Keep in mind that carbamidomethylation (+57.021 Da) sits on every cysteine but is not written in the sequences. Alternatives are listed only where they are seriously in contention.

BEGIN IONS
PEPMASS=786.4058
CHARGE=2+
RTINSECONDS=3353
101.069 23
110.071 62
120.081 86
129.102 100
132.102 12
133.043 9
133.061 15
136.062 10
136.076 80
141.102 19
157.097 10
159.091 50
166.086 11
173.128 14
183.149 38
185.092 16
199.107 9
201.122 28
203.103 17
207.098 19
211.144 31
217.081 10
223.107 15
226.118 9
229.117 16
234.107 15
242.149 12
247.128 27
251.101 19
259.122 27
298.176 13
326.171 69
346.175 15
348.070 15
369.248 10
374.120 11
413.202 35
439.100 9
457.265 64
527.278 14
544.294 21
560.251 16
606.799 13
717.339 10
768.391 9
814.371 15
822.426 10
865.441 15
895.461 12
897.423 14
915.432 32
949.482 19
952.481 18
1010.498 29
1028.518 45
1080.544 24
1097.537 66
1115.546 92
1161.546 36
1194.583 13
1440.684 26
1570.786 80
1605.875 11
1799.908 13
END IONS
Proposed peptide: YSIQGQHTISPLDL 99%
PTMs: none | Molecular formula: C70H110N18O23 | Theoretical neutral mass: 1570.7991 Da | Precursor mass error: -1.3 ppm | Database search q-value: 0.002 | Species: Mus musculus | Neutral mass: 1570.797 Da | Order taken from the database: Y1-S2, I3-H7
Labelled peaks: 101.07 (immonium Q), 110.07 (immonium H), 132.10 (y1), 136.08 (immonium Y), 223.11 (a2), 229.12 (y2-H2O), 247.13 (y2), 251.10 (b2), 298.18 (ISP internal), 326.17 (PLD internal), 346.18 (b3-H2O), 413.20 (SPLD internal), 457.27 (y4), 544.29 (y5), 606.80 (b11^2), 814.37 (b7), 897.42 (b8-H2O), 915.43 (b8), 1010.50 (b9-H2O), 1028.52 (b9), 1097.54 (b10-H2O), 1115.55 (b10), 1194.58 (b11-H2O), 1440.68 (b13)

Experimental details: The sample was obtained from Mus musculus. Recorded for this sample: extract: 80% acetonitrile supernatant, HLB solid phase extraction, reduced and alkylated peptides. No enzymatic digestion preceded the measurement of these peptides. These spectra were measured on Q Exactive.